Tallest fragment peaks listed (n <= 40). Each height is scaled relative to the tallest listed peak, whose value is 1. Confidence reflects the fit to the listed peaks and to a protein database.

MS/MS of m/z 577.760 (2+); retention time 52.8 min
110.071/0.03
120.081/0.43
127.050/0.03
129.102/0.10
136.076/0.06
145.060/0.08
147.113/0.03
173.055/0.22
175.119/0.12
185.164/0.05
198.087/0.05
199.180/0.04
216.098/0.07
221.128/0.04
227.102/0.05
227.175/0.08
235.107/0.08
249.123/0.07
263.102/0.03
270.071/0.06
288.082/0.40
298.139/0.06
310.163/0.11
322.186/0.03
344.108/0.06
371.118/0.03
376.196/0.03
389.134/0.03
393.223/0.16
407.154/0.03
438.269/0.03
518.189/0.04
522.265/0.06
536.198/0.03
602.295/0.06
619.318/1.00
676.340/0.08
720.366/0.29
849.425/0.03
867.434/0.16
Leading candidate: DGDFTPEAFR (prob. 99%)
Mods: none
Theoretical neutral mass: 1153.5040 Da
Bonds covered: 8 of 9
Protein match: Eukaryotic translation initiation factor 3 subunit H (eIF3h, Q9U9Q4)
Residues: 160-169
Species: Drosophila melanogaster
Peak labels:
y5+	619.32
imm. F	120.08
b3+	288.08
y6+	720.37
b2+	173.06
y7+	867.43
y3+	393.22
y1+	175.12
y5++	310.16
a2+	145.06
int DF-CO	235.11
int FT	249.12
y5-NH3+	602.30
y4+	522.27
int PEA	298.14
b3-H2O+	270.07
int PE	227.10
int FT-CO	221.13
b5-H2O+	518.19
y2+	322.19
b5+	536.20
y7-H2O+	849.43
y3-NH3+	376.20
int DF	263.10

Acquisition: The sample under study is from Drosophila melanogaster. Proteins were proteolysed with trypsin. The spectra come from Q Exactive, and fragmentation was by HCD.